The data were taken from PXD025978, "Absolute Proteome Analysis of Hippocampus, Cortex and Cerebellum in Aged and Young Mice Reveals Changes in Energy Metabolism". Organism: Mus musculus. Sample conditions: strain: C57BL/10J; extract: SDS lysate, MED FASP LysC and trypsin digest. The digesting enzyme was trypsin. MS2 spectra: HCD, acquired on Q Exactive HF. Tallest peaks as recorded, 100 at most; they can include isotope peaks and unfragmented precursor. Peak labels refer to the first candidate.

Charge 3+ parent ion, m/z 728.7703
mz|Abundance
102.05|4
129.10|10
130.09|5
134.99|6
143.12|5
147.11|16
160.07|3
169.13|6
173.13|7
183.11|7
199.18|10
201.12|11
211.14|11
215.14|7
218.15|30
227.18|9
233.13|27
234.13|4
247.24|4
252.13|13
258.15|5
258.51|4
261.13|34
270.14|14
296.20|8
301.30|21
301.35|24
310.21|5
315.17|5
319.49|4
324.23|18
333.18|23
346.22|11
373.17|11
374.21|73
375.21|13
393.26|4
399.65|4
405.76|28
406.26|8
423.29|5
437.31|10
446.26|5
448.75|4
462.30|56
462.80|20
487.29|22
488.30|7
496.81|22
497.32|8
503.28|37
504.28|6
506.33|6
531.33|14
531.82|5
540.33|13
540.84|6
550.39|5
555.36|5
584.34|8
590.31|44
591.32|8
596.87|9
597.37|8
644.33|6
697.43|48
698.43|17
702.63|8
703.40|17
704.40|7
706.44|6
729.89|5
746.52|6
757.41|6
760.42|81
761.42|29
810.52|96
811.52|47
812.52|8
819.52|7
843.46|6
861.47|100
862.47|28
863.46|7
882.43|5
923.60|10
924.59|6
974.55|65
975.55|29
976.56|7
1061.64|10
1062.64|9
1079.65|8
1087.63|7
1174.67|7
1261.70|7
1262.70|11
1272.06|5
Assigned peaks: {"147.11": "y1", "218.15": "y2", "333.18": "y3", "446.26": "y4", "503.28": "y5", "590.31": "y6", "703.40": "y7", "760.42": "y8", "861.47": "y9", "974.55": "y10", "1087.63": "y11", "1174.67": "y12", "1261.70": "y13", "261.13": "b2", "374.21": "b3", "487.29": "b4", "584.34": "b5", "697.43": "b6", "810.52": "b7", "923.60": "b8", "129.10": "y1-H2O", "130.09": "y1-NH3", "201.12": "y2-NH3", "315.17": "y3-H2O", "843.46": "y9-H2O", "310.21": "b3-CH4SO", "423.29": "b4-CH4SO", "746.52": "b7-CH4SO", "1079.65": "b10-H2O", "233.13": "a2", "346.22": "a3", "199.18": "int. LI-CO", "211.14": "int. LP", "215.14": "int. IT", "227.18": "int. LI", "258.15": "int. GLS", "324.23": "int. ILP", "373.17": "int. SGLD", "437.31": "int. LILP", "234.13": "a2 isotope", "375.21": "b3 isotope", "488.30": "b4 isotope", "504.28": "y5 isotope", "591.32": "y6 isotope", "698.43": "b6 isotope", "704.40": "y7 isotope", "761.42": "y8 isotope", "811.52": "b7 isotope", "812.52": "b7 2nd isotope", "862.47": "y9 isotope", "975.55": "y10 isotope", "976.56": "y10 2nd isotope", "1262.70": "y13 isotope"}
Call: M(+15.99)LILPLIISSLITGLSGLDAK - almost certain
Mods: oxidation on M1 | Elemental formula: C100H178N22O29S | Calculated mass: 2183.2851 Da | Mass error: +1.8 ppm | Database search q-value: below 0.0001 | From protein: Excitatory amino acid transporter 2 (Slc1a2, P43006) | Taxon: Mus musculus | Measured neutral mass: 2183.289 Da